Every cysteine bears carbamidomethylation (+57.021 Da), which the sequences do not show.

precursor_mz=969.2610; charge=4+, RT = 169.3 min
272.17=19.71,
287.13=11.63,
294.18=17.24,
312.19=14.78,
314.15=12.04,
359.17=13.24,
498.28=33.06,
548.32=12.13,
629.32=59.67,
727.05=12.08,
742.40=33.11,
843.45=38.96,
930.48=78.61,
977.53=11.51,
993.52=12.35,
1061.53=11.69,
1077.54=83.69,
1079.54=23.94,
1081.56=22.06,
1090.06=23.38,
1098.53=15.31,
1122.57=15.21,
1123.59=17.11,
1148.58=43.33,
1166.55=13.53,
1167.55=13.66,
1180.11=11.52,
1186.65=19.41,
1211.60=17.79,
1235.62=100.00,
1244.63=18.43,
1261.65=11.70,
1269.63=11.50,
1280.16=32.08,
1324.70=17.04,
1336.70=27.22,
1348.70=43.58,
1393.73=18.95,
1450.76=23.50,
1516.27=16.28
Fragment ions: 498.28 is y4, 629.32 is y5, 742.40 is y6, 843.45 is y7, 930.48 is y8, 1077.54 is y9, 1148.58 is y10, 1235.62 is y11, 1348.70 is y12, 1180.11 is y22^2, 1244.63 is y23^2, 1280.16 is y24^2, 1336.70 is y25^2, 1516.27 is b29^2, 314.15 is b3-H2O, 287.13 is internal-TAN, 294.18 is internal-PLT-H2O, 312.19 is internal-PLT, 359.17 is internal-NLM
Interpretation: FSPLTANLMNLLAENGRLGNTQGIISAFSTIMSVHR
Certainty: high
Mods: none; Precursor error: +3.1 ppm; Intensity explained: 67%; Cleavages seen: 13 of 35; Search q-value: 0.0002; Protein match: ATP synthase peripheral stalk subunit OSCP, mitochondrial (Atp5po, Q9DB20); Location: 101-136; Neutral mass: 3873.015 Da; Residues whose order the peaks leave open: F1-L11, N15-I24, S33-R36

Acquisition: Species: Mus musculus. Recorded for this sample: genotype: wild type. Proteins were digested with trypsin. The fragmentation method was HCD, and the measurements were made on Q Exactive Plus.